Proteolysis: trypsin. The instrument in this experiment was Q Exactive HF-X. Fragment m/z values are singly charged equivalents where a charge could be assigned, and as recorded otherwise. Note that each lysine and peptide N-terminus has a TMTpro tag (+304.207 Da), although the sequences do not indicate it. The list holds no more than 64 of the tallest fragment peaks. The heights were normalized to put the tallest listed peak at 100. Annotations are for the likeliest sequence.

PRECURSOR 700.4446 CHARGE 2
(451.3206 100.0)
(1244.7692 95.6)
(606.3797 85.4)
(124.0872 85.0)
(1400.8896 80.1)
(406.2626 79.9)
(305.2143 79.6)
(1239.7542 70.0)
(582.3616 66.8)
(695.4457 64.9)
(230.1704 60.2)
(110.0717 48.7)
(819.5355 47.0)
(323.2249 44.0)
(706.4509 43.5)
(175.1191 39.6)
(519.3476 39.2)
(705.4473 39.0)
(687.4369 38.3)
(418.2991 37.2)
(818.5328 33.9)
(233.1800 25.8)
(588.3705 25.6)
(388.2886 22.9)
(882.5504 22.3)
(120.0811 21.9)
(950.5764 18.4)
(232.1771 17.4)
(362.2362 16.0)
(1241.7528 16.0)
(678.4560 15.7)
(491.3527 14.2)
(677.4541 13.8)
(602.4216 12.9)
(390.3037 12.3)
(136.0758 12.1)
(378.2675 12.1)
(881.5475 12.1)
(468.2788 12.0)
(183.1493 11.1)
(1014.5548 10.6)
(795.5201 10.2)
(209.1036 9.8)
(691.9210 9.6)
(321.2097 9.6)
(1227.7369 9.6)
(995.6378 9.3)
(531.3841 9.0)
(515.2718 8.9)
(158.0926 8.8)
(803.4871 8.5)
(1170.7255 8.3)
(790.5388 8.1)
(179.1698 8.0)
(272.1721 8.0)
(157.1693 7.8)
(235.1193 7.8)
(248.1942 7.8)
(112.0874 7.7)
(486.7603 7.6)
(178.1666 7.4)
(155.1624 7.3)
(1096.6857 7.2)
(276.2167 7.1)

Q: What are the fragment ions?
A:
  305.2143 intact tag
  378.2675 a1
  406.2626 b1
  451.3206 y1
  491.3527 a2
  519.3476 b2
  582.3616 y2
  588.3705 b3-H2O
  606.3797 b3
  677.4541 a4
  687.4369 b4-H2O
  695.4457 y3
  705.4473 b4
  790.5388 a5
  818.5328 b5
  881.5475 y5

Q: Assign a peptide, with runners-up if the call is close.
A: TISVIMK
Assignment confidence: secure, 99%

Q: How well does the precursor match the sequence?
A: Computed m/z 700.4456, giving -1.4 ppm error.

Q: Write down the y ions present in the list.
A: y1, y2, y3 and y5.

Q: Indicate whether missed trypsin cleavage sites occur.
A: No missed cleavages.

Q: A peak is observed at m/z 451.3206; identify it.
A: The signal at m/z 451.3206 is annotated y1: the last residue (K), charge 1+.